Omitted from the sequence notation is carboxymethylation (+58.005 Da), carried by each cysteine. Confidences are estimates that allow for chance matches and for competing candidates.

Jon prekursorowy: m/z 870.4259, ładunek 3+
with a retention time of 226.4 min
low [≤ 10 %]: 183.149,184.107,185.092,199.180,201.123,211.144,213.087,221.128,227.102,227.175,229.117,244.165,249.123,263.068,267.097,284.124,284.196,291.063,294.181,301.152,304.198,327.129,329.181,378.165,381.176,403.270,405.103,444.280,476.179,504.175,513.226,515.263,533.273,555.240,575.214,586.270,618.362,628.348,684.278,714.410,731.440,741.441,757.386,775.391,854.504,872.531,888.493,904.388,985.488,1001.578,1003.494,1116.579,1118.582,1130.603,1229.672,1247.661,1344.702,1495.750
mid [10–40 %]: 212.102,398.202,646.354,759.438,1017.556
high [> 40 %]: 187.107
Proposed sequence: CENVATLDPITFETPESFISLPK
Certainty: 90%
Molecular formula: C117H181N25O40S | Cleavages seen: 10 of 22 | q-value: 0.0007 | Neutral mass: 2608.256 Da | Stretches of unproven order: C1-E2, T6-D8, P9-I10, T11-F12, E13-T14, P15-I19, S20-L21, P22-K23
Ions assigned: 244.17 y2, 263.07 a2, 291.06 b2, 405.10 b3, 444.28 y4, 476.18 a4, 504.18 b4, 575.21 b5, 904.39 b8, 1017.56 y9, 1247.66 y11, 1495.75 y13

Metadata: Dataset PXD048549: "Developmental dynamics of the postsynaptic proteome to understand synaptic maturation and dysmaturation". Species listed for the study: Callithrix jacchus and Mus musculus. The study tracks how the protein composition of the postsynaptic density changes during brain development in mice (2 to 12 weeks) and common marmosets (0 to 24 months) using label-free proteomics of purified postsynaptic density fractions. This dataset holds a single marmoset brain run, so it supports no within-dataset comparison. The sample: health: normal; time: adult; extract: postsynaptic density fraction. Cleaved with trypsin. The measurements used Q Exactive HF-X as the mass spectrometer and HCD for fragmentation.